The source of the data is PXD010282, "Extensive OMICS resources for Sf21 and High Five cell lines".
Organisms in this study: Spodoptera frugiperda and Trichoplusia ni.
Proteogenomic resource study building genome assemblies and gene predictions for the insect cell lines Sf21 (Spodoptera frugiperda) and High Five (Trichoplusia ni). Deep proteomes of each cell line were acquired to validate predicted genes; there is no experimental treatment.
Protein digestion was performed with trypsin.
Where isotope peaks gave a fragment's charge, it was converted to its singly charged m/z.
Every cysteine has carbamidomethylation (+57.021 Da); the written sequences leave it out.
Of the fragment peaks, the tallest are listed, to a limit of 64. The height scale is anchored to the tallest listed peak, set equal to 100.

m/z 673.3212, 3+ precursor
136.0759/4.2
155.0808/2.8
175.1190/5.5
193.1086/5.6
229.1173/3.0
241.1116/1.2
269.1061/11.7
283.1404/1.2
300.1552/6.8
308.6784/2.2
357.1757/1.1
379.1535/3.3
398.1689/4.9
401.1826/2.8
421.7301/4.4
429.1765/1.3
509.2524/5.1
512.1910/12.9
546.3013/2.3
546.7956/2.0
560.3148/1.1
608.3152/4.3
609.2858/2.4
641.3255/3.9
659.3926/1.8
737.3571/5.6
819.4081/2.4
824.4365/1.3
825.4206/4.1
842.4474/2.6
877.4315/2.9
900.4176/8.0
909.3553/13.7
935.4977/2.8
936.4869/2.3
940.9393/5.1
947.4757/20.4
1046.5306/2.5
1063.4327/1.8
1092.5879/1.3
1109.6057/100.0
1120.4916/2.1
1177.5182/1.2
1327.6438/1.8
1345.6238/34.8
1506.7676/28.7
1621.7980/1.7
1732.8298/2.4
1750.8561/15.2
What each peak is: 155.08 [internal PG] | 175.12 [y1] | 241.11 [a2] | 269.11 [b2] | 283.14 [internal PNA] | 300.16 [internal EGL] | 308.68 [y5++] | 379.15 [b3-H2O] | 398.17 [internal DPNA] | 421.73 [y7++] | 512.19 [b4] | 546.30 [y10-H2O++] | 546.80 [y10-NH3++] | 824.44 [y7-H2O] | 825.42 [y7-NH3] | 842.45 [y7] | 909.36 [b8] | 940.94 [y17++] | 1063.43 [b10] | 1092.59 [y10-NH3] | 1109.61 [y10] | 1506.77 [y14] | 1621.80 [y15] | 1732.83 [y16-NH3]
Sequences that fit:
- HMQDPNADPGLPEGLRDR [confident]
Mods: none; Chemical formula: C83H132N28O29S; Calculated monoisotopic mass: 2016.9436 Da; Bond coverage: 9 of 17; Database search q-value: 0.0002; Species: Trichoplusia ni; Precursor neutral mass: 2016.942 Da; Residues the ladder does not order: P5-D8, P9-G10, P12-E13, G14-D17